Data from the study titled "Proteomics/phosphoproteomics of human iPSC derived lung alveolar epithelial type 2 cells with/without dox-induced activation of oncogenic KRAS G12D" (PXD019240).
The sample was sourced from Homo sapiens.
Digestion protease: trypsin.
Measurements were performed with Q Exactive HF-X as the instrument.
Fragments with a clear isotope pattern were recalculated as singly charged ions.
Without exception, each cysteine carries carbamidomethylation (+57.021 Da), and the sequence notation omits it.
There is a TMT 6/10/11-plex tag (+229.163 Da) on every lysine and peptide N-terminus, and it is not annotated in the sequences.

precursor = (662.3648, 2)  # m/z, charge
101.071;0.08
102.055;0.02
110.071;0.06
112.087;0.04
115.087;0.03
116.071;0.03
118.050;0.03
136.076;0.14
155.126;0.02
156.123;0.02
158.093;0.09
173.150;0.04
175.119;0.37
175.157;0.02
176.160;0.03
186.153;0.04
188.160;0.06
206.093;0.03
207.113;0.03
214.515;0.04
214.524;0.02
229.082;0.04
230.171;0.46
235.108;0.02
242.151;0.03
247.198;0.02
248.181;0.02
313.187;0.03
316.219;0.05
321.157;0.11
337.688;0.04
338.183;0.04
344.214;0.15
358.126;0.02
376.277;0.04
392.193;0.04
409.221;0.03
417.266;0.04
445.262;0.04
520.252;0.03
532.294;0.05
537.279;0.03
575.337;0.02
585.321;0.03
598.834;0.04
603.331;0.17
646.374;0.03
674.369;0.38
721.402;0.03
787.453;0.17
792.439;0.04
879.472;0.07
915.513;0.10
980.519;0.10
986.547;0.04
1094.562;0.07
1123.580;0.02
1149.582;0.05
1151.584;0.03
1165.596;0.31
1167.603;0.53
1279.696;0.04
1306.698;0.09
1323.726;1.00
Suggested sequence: NTSAAIQAYR, confident
Modifications: only the fixed ones | Molecular formula: C54[13C]4H95N16[15N]O18 | Share of listed intensity explained: 68% | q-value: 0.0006 | From protein: Cell division cycle protein 23 homolog (CDC23, Q9UJX2) | Taxon: Homo sapiens
Fragment annotation:
mz,ion
101.071,Imm-Q
112.087,Imm-R-NH3
136.076,Imm-Y
158.093,y1-NH3+
175.119,y1+
230.171,intact tag
313.187,int(AIQ)
316.219,a1+
321.157,y2-NH3+
338.183,y2+
344.214,b1+
392.193,y3-NH3+
409.221,y3+
417.266,a2+
445.262,b2+
520.252,y4-NH3+
532.294,b3+
537.279,y4+
575.337,a4+
585.321,b4-H2O+
603.331,b4+
646.374,a5+
674.369,b5+
721.402,y6+
787.453,b6+
792.439,y7+
879.472,y8+
915.513,b7+
980.519,y9+
986.547,b8+
1323.726,p+